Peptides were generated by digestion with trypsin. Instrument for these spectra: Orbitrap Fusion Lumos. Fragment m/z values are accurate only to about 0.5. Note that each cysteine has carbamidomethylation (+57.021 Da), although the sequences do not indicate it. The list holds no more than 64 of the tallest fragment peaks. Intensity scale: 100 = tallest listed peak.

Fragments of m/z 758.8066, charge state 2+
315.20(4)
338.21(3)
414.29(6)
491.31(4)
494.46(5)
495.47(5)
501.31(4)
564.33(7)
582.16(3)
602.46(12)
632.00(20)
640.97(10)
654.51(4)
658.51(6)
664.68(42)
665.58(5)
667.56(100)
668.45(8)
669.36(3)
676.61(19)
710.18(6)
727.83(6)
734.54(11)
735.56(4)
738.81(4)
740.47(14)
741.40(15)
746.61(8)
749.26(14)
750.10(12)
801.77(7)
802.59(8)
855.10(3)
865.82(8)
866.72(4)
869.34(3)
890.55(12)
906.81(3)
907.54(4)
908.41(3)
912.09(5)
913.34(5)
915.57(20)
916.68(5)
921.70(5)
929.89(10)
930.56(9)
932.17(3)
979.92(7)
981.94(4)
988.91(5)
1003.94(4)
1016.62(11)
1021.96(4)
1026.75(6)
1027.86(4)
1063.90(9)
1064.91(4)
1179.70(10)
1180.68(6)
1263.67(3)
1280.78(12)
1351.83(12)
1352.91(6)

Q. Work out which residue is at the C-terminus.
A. F, that is, phenylalanine.

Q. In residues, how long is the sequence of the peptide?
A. Number of residues: 14.

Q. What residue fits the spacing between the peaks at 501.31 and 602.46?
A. Gap of 101.15 observed, consistent with residue mass 101.05 for threonine (T).

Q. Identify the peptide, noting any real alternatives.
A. DSGCAGGFYTYTAF (prob. 98%)

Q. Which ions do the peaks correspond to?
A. b9+ = 915.57, y5+ = 602.46, b13+ = 1351.83, b12+ = 1280.78, b8-H2O+ = 734.54, b10+ = 1016.62, b11+ = 1179.70, y9+ = 1026.75, b13+ 13C = 1352.91, b11+ 13C = 1180.68, b9+ 13C = 916.68, b5+ = 491.31, b8-H2O+ 13C = 735.56, y4+ = 501.31, y9+ 13C = 1027.86

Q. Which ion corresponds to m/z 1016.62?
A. Peak m/z 1016.62 -> b10+: the first 10 residues (DSGCAGGFYT), charge 1+.